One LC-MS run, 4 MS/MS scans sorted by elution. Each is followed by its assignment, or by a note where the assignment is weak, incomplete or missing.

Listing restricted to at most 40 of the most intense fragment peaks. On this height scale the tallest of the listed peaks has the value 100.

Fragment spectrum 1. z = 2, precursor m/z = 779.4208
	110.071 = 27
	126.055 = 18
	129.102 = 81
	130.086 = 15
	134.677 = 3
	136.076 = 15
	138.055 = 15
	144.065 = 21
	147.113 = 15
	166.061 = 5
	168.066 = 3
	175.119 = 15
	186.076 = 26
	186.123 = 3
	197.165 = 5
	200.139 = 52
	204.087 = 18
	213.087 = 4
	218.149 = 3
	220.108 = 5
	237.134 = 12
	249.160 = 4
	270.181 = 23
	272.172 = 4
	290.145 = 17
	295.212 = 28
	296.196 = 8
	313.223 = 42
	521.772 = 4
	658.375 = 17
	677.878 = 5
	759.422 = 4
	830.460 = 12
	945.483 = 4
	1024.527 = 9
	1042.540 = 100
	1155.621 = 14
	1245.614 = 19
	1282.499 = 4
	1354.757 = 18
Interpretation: AKLPDATPTELAK with O-linked sugar of composition HexNAc1 (+203.079 Da); the site is not settled
Assignment confidence: 0.90
Measured neutral mass: 1556.827 Da
Annotated peaks:
* 129.10 = y1-H2O
* 130.09 = y1-NH3
* 138.06 = oxonium HexNAc fragment
* 144.07 = oxonium HexNAc fragment
* 147.11 = y1
* 168.07 = oxonium HexNAc-2H2O
* 186.08 = oxonium HexNAc-H2O
* 200.14 = b2
* 204.09 = oxonium HexNAc
* 213.09 = internal-PD
* 218.15 = y2
* 295.21 = b3-H2O
* 296.20 = b3-NH3
* 313.22 = b3
* 521.77 = y10²⁺
* 658.38 = y6
* 677.88 = Y0²⁺
* 759.42 = y7
* 830.46 = y8
* 945.48 = y9
* 1024.53 = b10
* 1042.54 = y10
* 1155.62 = y11
* 1354.76 = Y0

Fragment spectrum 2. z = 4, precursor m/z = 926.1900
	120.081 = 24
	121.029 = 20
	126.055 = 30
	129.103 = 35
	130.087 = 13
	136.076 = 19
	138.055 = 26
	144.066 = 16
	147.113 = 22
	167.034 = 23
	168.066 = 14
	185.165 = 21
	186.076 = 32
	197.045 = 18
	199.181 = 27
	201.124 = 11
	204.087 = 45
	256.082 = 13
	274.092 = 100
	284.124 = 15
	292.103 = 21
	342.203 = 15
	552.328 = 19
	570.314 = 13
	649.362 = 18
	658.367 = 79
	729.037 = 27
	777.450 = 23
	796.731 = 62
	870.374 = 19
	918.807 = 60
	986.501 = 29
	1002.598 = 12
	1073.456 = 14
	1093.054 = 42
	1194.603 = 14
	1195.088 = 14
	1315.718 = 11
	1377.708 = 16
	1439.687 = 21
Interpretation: not identified
Measured neutral mass: 3700.731 Da

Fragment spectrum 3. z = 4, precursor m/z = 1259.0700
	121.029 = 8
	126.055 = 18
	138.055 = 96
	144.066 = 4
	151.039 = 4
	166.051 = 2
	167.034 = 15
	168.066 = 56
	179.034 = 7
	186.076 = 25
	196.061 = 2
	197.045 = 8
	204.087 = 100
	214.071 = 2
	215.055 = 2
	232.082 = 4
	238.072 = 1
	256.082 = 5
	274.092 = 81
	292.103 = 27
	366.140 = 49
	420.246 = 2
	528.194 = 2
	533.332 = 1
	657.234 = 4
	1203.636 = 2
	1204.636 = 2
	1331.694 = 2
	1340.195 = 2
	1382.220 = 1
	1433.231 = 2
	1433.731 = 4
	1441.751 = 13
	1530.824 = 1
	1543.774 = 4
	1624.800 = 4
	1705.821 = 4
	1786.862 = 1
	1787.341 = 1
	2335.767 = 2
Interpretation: no peptide assigned
Measured neutral mass: 5032.251 Da

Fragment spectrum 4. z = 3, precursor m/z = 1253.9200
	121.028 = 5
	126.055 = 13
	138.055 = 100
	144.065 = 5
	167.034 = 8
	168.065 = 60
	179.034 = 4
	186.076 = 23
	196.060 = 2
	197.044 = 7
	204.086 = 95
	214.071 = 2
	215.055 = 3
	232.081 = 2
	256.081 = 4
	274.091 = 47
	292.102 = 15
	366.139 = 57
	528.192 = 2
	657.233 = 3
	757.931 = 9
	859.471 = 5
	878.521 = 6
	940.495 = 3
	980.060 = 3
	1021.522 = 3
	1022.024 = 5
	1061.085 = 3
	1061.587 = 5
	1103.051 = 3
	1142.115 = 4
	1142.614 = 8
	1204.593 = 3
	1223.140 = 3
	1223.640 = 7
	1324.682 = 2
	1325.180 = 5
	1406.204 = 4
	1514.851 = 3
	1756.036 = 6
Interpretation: no peptide assigned
Measured neutral mass: 3758.738 Da

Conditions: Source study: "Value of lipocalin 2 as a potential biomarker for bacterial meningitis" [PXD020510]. organism=Homo sapiens. Experimental condition: material: cerebrospinal fluid. Enzyme: trypsin. Acquisition instrument: Q Exactive HF.